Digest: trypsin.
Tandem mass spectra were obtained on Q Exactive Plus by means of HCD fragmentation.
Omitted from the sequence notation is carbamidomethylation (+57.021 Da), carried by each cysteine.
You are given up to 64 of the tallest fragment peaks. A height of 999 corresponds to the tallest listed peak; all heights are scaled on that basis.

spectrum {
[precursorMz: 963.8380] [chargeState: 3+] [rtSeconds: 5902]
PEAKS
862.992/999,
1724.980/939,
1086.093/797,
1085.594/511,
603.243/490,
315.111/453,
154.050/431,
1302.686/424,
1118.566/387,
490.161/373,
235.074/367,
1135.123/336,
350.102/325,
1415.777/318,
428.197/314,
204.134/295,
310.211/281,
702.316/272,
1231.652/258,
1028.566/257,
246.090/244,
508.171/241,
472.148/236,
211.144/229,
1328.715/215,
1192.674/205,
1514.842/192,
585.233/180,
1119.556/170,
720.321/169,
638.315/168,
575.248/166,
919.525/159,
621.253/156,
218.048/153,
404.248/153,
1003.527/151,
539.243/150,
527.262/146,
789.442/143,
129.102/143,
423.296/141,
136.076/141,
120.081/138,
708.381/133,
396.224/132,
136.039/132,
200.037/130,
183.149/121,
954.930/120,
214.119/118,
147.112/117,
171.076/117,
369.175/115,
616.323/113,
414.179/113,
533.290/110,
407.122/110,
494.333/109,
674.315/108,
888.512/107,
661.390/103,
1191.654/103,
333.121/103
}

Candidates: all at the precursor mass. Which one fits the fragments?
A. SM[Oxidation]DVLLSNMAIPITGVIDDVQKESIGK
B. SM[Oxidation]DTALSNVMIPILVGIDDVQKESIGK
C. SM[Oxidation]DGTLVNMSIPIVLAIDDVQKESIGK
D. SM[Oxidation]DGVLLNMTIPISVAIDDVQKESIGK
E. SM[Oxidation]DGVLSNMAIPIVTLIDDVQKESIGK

It's C: SM[Oxidation]DGTLVNMSIPIVLAIDDVQKESIGK. Matches among the b and y ions: 13 for A, 13 for B, 28 for C, 16 for D and 15 for E.

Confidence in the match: 0.99
Assignments: {"862.99": "y16²⁺", "1724.98": "y16", "1086.09": "y20²⁺+i", "1085.59": "y20²⁺", "603.24": "b6-H2O", "315.11": "int NMS-H2O", "1302.69": "y12", "1118.57": "y10", "490.16": "b5-H2O", "235.07": "b2", "1135.12": "y21²⁺", "350.10": "b3", "1415.78": "y13", "204.13": "y2", "310.21": "int PIV", "702.32": "b7-H2O", "1231.65": "y11", "1028.57": "y19²⁺", "246.09": "int NM", "508.17": "b5", "211.14": "int IP", "1514.84": "y14", "720.32": "b7", "919.53": "y17²⁺", "621.25": "b6", "404.25": "y4", "1003.53": "y9", "789.44": "y7", "129.10": "y1-H2O", "423.30": "int IPIV", "708.38": "y13²⁺", "183.15": "int IP-CO", "214.12": "int VN", "147.11": "y1", "171.08": "b2-CH4SO", "616.32": "y11²⁺", "533.29": "y5", "407.12": "b4", "494.33": "int PIVLA", "888.51": "y8", "661.39": "y6", "1191.65": "y22²⁺", "333.12": "int NMS"}